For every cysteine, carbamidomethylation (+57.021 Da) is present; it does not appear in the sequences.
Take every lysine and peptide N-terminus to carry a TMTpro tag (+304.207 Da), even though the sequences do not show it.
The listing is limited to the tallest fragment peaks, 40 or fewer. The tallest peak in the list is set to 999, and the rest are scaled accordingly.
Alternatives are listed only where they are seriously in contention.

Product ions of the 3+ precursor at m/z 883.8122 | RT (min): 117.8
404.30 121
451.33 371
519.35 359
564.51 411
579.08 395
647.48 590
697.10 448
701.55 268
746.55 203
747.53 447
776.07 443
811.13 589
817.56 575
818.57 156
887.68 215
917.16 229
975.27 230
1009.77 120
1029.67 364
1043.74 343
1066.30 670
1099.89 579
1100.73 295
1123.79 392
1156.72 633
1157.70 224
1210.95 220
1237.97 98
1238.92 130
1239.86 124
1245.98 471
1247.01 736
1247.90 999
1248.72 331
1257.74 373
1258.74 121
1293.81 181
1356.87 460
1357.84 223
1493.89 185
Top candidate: VDINAPDVEVHGPDWHLK, probability 0.99
Molecular formula: C108[13C]14H187N27[15N]4O34
Precursor mass error: -2.3 ppm
Explained intensity: 76%
Cleavages seen: 14 of 17
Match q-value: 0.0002
Protein: Neuroblast differentiation-associated protein AHNAK (AHNAK, Q09666)
Protein's organism: Homo sapiens
Measured neutral mass: 2648.415 Da
Order not fixed by the main ion series: P6-D7, V8-E9, P13-D14
Annotation: 451.33 [y(1)], 564.51 [y(2)], 701.55 [y(3)], 887.68 [y(4)], 1156.72 [y(7)], 579.08 [y(7)++], 1293.81 [y(8)], 647.48 [y(8)++], 697.10 [y(9)++], 811.13 [y(11)++], 917.16 [y(13)++], 1009.77 [y(15)++], 1066.30 [y(16)++], 1123.79 [y(17)++], 404.30 [b(1)], 519.35 [b(2)], 746.55 [b(4)], 817.56 [b(5)], 1029.67 [b(7)], 1257.74 [b(9)], 1356.87 [b(10)], 1493.89 [b(11)], 747.53 [b(11)++], 776.07 [b(12)++], 975.27 [b(15)++], 1043.74 [b(16)++], 1099.89 [y(6) or b(17)++], 818.57 [b(5) M+1], 1157.70 [y(7) M+1], 1258.74 [b(9) M+1], 1357.84 [b(10) M+1]

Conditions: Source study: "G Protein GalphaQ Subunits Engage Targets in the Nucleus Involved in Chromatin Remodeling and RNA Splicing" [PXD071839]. Species of origin: Homo sapiens. Recorded for this sample: strain: HEK293A; material: cells; extract: streptavidin pulldown of biotinylated proteins; multiplexed conditions: Galphaq(Q209L)-TurboID, Galphaq(wild type)-TurboID, TurboID-CaaX control. The protease here was trypsin. Instrument: Orbitrap Fusion (fragmentation by CID). Expect fragment mass errors of up to 0.5 m/z.